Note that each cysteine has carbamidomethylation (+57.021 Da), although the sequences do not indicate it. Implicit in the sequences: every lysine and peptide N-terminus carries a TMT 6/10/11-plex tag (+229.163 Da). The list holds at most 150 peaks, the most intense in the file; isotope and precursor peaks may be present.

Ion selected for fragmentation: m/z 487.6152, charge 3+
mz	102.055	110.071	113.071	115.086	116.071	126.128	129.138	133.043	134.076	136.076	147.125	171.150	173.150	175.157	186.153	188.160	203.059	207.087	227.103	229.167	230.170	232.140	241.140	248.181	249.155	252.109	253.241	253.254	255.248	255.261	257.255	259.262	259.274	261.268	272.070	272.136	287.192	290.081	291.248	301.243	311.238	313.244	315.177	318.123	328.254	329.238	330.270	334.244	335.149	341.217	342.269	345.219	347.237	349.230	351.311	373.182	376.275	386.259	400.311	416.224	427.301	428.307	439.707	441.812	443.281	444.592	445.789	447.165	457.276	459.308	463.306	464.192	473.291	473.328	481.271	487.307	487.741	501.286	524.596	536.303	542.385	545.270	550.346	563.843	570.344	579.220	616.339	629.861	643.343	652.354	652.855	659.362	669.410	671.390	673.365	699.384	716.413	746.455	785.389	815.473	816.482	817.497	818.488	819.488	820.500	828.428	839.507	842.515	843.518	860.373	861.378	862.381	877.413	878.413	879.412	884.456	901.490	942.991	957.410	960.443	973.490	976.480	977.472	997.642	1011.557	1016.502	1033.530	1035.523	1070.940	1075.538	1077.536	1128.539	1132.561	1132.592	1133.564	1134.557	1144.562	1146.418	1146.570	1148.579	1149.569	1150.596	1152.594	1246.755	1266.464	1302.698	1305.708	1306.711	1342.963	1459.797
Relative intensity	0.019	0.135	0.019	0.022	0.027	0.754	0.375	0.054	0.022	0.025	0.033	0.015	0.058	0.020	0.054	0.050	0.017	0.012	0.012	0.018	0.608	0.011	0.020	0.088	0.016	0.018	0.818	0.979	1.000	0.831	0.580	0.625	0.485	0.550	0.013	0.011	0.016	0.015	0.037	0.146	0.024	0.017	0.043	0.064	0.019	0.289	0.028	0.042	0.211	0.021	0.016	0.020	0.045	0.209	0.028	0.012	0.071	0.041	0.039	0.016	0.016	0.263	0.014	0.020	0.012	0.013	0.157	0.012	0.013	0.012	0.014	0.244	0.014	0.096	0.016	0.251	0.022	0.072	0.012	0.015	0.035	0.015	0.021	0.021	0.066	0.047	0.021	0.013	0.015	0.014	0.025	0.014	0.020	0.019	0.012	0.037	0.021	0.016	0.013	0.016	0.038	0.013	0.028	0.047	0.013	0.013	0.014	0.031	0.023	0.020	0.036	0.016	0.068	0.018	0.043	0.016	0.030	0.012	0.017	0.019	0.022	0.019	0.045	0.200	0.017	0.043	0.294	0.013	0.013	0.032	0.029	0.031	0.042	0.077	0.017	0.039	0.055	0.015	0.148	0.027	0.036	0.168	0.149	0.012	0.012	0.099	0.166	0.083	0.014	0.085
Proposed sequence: VVPKDECR
Match probability: 95%
Not ruled out: -
Modifications: only the fixed ones
Chemical formula: C57[13C]8H111N15[15N]2O18S
Precursor mass error: +1.0 ppm
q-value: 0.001
Source protein: Testis-expressed sequence 264 protein (MGAL_10B074154, A0A8B6FCK2)
Position in protein: 89-96
Protein's organism: Mytilus galloprovincialis
Observed mass: 1459.824 Da
What each peak is: 102.06 is immonium E | 126.13 is tag reporter | 129.14 is tag reporter | 133.04 is immonium C(cam) | 230.17 is whole tag | 301.24 is a1 | 318.12 is y2-NH3 | 329.24 is b1 | 335.15 is y2 | 400.31 is a2 | 428.31 is b2 | 441.81 is b4^2 | 447.17 is y3-NH3 | 464.19 is y3 | 563.84 is b6^2 | 579.22 is y4 | 997.64 is b5 | 1016.50 is y6-NH3 | 1033.53 is y6 | 1132.59 is y7

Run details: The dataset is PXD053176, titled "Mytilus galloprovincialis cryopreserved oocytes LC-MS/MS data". Species sampled: Mytilus galloprovincialis. Protease for the digest: trypsin. MS used: LTQ Orbitrap Elite.